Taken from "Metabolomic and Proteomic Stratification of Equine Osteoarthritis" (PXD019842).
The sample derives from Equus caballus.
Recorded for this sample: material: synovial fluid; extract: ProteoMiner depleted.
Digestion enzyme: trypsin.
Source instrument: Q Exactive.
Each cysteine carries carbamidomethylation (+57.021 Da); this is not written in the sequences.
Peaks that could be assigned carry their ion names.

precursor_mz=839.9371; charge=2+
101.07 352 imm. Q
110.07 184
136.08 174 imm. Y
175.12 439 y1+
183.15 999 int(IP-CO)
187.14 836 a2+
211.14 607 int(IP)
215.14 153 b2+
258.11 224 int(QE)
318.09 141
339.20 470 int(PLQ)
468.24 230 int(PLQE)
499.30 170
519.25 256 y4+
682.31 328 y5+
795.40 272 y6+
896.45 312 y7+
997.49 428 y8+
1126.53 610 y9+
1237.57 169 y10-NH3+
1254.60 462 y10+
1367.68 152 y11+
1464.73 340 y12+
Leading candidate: TIPLQETTLYTQDR (confident)
PTMs: none; Chemical formula: C73H119N19O26; Error: +1.4 ppm; Share of listed intensity explained: 94%; Backbone bonds with an ion: 10 of 13; From protein: Palmitoyl-protein thioesterase 1 (PPT1, A0A3Q2HPS3); Protein's organism: Equus caballus; Termini: one end was not made by the enzyme